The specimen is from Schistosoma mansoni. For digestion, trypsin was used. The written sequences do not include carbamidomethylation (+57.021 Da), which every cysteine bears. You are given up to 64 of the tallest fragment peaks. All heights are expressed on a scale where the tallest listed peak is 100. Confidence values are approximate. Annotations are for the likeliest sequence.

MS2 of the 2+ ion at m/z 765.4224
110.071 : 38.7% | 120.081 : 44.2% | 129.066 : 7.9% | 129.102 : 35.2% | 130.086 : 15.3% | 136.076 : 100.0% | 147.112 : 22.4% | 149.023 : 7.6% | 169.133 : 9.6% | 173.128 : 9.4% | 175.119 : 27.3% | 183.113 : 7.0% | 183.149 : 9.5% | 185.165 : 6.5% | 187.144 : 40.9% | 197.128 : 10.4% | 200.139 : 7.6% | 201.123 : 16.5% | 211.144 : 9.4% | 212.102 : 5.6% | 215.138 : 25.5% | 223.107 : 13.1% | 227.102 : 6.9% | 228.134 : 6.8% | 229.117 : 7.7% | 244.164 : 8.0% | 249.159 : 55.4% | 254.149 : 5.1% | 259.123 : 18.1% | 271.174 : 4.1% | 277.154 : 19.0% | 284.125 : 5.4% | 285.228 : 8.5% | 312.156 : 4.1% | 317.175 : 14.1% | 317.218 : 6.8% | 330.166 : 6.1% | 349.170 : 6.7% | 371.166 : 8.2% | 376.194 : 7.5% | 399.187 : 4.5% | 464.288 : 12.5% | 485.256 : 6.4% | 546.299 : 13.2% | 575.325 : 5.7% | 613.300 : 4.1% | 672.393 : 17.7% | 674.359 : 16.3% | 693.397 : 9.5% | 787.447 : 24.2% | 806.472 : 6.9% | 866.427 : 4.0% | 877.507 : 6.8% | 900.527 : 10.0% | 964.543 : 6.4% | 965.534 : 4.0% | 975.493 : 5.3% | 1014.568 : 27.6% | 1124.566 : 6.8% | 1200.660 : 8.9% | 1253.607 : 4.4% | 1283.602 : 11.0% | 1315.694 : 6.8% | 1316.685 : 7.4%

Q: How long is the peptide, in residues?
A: Residues: 14.

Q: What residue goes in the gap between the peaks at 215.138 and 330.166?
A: gap=115.028; residue=aspartate (D); residue mass=115.027

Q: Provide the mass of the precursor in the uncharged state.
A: 1528.830 Da, which is the difference m/z − 1.00728 multiplied by 2.

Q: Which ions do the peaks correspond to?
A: 175.119 = y(1) +R, 376.194 = y(3) +SN, 546.299 = y(5) +GL, 674.359 = y(6) +Q, 787.447 = y(7) +L, 900.527 = y(8) +L, 1014.568 = y(9) +N, 1200.660 = y(11) +SV, 1315.694 = y(12) +D, 215.138 = b(2) +TL, 330.166 = b(3) +D, 197.128 = b(2)-18, 312.156 = b(3)-18, 399.187 = b(4)-18, 187.144 = a(2)

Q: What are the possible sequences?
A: TLDSVNLLQGLSNR
Confidence: 90%
Likely also present: YLECSALTQFGLK/2 at m/z 765.39, with 147.112 = y(1), 277.154 = b(2), 317.218 = y(3), 464.288 = y(4), 693.397 = y(6), 806.472 = y(7), 877.507 = y(8), 964.543 = y(9)